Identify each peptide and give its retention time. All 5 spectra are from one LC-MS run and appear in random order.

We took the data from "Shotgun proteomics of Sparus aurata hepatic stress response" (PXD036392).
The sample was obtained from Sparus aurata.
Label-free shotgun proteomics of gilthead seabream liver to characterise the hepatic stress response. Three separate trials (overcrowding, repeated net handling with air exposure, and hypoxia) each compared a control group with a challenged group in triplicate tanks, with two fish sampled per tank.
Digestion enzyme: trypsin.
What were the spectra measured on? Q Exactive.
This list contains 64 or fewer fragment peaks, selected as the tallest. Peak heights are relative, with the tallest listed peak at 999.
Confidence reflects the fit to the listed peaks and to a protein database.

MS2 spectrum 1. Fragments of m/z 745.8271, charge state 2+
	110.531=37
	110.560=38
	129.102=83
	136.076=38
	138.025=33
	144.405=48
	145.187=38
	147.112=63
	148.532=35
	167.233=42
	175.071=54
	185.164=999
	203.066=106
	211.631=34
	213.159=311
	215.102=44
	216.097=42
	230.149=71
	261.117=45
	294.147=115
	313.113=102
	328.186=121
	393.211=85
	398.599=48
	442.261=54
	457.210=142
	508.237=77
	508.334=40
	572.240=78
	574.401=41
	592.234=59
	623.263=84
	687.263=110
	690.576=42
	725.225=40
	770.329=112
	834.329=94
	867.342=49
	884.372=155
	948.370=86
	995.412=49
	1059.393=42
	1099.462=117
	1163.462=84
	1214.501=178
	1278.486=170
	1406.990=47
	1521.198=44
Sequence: LVDSQNFDDYM(+15.99)K - 99%
Matched peaks:
ion	m/z
a2	185.164
b2	213.159
y10	1278.486
y7-CH4SO	884.372
y3	457.210
b3	328.186
y9-CH4SO	1099.462
y2	294.147
y6-CH4SO	770.329
y5	687.263
internal-DS	203.066
y6	834.329
y7	948.370
y3-CH4SO	393.211
y9	1163.462
y5-CH4SO	623.263
y1-H2O	129.102
y4	572.240
y4-CH4SO	508.237
y2-CH4SO	230.149
y1	147.112
internal-DS-CO	175.071
internal-VD	215.102
internal-SQ	216.097
imm(Y)	136.076
RT: 62.3 min

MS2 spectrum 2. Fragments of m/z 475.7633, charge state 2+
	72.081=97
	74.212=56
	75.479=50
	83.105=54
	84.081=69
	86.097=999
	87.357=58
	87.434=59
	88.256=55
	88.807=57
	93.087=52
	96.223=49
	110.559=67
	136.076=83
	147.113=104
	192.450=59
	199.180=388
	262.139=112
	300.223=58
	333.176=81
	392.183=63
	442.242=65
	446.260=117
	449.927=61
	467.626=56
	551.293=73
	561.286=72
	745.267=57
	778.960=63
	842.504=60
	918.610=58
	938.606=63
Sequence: LLYDLADK - 99%
Matched peaks:
ion	m/z
imm(L/I)	86.097
a2	199.180
y4	446.260
y2	262.139
y1	147.113
imm(Y)	136.076
y3	333.176
y5	561.286
imm(K-NH3)	84.081
internal-LYD	392.183
RT: 69.7 min

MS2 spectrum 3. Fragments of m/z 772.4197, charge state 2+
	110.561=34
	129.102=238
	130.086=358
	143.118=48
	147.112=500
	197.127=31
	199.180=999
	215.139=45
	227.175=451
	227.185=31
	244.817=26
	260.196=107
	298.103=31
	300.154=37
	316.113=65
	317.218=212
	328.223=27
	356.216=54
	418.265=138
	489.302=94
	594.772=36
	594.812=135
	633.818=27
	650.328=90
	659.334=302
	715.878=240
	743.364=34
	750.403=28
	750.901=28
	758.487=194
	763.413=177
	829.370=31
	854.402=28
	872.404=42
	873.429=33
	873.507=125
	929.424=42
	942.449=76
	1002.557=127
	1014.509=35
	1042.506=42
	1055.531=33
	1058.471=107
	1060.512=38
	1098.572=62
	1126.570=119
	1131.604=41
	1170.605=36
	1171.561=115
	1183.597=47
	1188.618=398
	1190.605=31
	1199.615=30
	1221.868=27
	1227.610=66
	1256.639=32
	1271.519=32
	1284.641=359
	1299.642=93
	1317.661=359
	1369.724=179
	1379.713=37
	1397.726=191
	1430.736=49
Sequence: LLEGEEDRLATGIK - 99%
Matched peaks:
ion	m/z
a2	199.180
y1	147.112
b2	227.175
y11	1188.618
b12	1284.641
y12	1317.661
y1-NH3	130.086
y12^2	659.334
y13^2	715.878
y1-H2O	129.102
y3	317.218
y7	758.487
b13	1397.726
a13	1369.724
precursor-H2O^2	763.413
y4	418.265
y11^2	594.812
y9	1002.557
y8	873.507
b10	1126.570
y2	260.196
y5	489.302
y12-H2O	1299.642
y12-H2O^2	650.328
b8	942.449
b11	1227.610
internal-EGE	316.113
a10	1098.572
b3	356.216
y13	1430.736
y10	1131.604
internal-LEG	300.154
b13-H2O	1379.713
y11-H2O	1170.605
b9	1055.531
a12	1256.639
internal-EGE-H2O	298.103
b12-H2O^2	633.818
a3	328.223
RT: 61.7 min

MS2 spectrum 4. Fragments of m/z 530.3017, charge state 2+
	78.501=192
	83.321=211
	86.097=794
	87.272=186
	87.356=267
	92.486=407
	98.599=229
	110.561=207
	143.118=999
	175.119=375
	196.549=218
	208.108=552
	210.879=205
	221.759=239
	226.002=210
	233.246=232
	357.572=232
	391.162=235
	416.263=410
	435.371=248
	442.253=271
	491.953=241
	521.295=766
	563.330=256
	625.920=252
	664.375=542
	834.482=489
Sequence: QPGITFAVAR - 99%
Matched peaks:
ion	m/z
imm(L/I)	86.097
precursor-H2O^2	521.295
b2-H2O	208.108
y6	664.375
y8	834.482
y4	416.263
y1	175.119
y5	563.330
RT: 65.9 min

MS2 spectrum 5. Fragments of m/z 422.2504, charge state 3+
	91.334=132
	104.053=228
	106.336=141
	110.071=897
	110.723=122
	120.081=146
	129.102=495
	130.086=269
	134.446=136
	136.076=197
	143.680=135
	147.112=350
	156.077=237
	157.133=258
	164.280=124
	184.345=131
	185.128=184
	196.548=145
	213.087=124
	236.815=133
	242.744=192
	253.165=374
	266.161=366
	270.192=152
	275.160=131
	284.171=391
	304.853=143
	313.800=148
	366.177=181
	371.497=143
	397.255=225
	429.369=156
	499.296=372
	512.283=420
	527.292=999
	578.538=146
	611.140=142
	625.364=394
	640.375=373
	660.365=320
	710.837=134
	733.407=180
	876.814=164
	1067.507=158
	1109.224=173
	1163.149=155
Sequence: IRQELLDIHK - 99%
Matched peaks:
ion	m/z
b4	527.292
imm(H)	110.071
y1-H2O	129.102
y4	512.283
y5	625.364
y2	284.171
b2-NH3	253.165
b5	640.375
a4	499.296
y2-H2O	266.161
y1	147.112
y1-NH3	130.086
y3	397.255
internal-DIH	366.177
b2	270.192
RT: 37.1 min